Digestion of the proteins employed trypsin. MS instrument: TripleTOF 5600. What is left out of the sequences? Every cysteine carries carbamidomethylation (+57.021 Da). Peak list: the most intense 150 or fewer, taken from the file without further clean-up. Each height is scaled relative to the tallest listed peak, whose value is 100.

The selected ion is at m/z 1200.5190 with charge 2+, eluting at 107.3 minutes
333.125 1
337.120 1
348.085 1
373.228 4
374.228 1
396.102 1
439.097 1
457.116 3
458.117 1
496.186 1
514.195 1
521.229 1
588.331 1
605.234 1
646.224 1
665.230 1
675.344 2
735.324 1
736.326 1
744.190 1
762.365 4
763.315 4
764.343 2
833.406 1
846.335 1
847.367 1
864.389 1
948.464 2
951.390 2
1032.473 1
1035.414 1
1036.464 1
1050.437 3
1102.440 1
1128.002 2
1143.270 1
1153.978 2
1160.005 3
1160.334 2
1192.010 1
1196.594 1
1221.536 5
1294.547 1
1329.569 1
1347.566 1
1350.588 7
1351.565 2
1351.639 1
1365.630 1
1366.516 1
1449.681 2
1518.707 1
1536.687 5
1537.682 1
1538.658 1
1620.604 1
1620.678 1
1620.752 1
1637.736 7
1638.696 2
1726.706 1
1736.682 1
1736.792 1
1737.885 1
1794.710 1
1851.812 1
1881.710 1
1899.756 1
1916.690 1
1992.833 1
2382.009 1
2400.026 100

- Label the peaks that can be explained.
  y6: 675.344
y7 +S: 762.365
y8 +A: 833.406
y12: 1221.536
y13 +E: 1350.588
y15 +SV: 1536.687
y16 +T: 1637.736
y17 +V: 1736.792
y18 +D: 1851.812
b8: 763.315
b10 +TS: 951.390
b13 +VED: 1294.547
b17: 1638.696
b20 +SSS: 1899.756
b7-H2O: 646.224
b9-H2O: 846.335
b14-H2O: 1347.566
b17-H2O: 1620.678
b19-H2O: 1794.710
p-NH3^2: 1192.010
p: 2400.026
y15 iso1: 1537.682

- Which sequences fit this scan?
  ASSSSEDVTSVEDASDASSSQPTR
Conf.: 0.99
Next best: none close

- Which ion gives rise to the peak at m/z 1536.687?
  The peak at m/z 1536.687 is assigned to y15, which represents the last 15 residues (SVEDASDASSSQPTR), charge 1+.

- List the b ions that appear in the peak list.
  b8, b10, b13, b17 and b20.